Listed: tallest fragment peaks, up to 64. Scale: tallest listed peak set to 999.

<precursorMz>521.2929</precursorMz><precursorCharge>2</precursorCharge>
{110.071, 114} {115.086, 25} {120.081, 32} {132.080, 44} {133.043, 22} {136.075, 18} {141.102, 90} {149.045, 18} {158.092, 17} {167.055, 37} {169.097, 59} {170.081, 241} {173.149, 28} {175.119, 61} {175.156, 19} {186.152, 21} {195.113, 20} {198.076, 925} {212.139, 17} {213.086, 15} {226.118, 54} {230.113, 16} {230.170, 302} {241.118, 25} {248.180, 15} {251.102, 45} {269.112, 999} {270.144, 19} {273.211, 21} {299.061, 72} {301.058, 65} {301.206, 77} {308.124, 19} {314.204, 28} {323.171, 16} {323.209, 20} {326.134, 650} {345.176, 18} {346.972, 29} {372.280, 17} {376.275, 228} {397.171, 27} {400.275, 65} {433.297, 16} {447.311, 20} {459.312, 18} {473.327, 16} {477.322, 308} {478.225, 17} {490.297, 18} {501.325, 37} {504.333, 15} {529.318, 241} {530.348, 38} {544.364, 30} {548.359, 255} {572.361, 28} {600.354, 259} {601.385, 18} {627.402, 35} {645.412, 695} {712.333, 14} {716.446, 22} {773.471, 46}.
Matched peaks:
| m/z | ion |
|---|---|
| 345.18 | y3 |
| 301.21 | b1 |
| 400.28 | b2 |
| 529.32 | b3 |
| 600.35 | b4 |
| 230.11 | y2-H2O |
| 273.21 | a1 |
| 372.28 | a2 |
| 501.33 | a3 |
| 572.36 | a4 |
| 230.17 | cleaved tag |
Suggested sequence: [+229.1629]-AVEAPPQT
P(correct): 0.90
PTMs: a TMT 6/10/11-plex tag on the N-terminus
Precursor mass error: +0.7 ppm
Explained intensity: 16%
Bonds covered: 5 of 7
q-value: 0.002
Protein: Deoxynucleotidyltransferase terminal-interacting protein 1 (DNTTIP1, Q9H147)
Protein positions: 322-329
Taxon: Homo sapiens
Residues whose order the peaks leave open: P6-T8

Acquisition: The sample under study is from Homo sapiens. Recorded for this sample: strain: KKU-055; material: biliary tract cancer cells; extract: whole proteome. The digesting enzyme was trypsin. The experiment used Q Exactive as its mass spectrometer.